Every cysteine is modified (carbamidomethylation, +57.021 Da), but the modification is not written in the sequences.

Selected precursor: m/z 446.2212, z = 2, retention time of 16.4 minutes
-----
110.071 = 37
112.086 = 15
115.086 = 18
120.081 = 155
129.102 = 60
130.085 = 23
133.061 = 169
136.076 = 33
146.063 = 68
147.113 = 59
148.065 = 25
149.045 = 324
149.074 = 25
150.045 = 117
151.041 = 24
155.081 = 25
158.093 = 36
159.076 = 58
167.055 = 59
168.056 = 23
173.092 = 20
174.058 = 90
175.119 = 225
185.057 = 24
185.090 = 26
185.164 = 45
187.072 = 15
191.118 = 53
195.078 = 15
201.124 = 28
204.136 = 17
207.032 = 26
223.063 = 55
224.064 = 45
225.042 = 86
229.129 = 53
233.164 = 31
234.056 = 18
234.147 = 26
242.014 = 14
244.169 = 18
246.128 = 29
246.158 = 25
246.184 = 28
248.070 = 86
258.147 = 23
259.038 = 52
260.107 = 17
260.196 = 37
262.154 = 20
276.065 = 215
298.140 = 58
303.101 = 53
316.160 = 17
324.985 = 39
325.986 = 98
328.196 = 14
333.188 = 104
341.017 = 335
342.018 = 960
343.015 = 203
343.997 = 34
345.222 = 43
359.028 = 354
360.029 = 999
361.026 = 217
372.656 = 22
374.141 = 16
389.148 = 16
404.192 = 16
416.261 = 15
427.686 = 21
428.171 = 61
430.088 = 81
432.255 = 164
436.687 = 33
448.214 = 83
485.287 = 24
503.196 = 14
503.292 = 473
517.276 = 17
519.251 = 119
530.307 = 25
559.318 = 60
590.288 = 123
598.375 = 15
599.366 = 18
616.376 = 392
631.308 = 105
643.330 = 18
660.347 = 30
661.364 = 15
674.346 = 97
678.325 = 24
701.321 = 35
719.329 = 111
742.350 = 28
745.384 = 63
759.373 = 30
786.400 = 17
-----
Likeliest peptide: DCLASVAR - 0.99
Theoretical neutral mass: 890.4280 Da
Precursor mass error: -0.2 ppm
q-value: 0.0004
Measured neutral mass: 890.428 Da
Residues whose order the peaks leave open: D1-C2
Annotation: R-NH3 immonium at 112.09, y1-NH3 at 158.09, y1 at 175.12, y2-NH3 at 229.13, y2 at 246.16, a2 at 248.07, int(ASV) at 258.15, b2 at 276.07, y3-NH3 at 328.20, y3 at 345.22, b3 at 389.15, y4 at 432.26, y5-H2O at 485.29, y5 at 503.29, y6 at 616.38, y7-NH3 at 759.37

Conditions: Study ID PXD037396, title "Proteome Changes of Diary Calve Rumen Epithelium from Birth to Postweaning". The material is from Bos taurus. Sample details: strain: Holstein; material: rumen epithelium. The peptides come from proteins digested with trypsin. The instrument was Q Exactive HF, and the fragmentation method was HCD.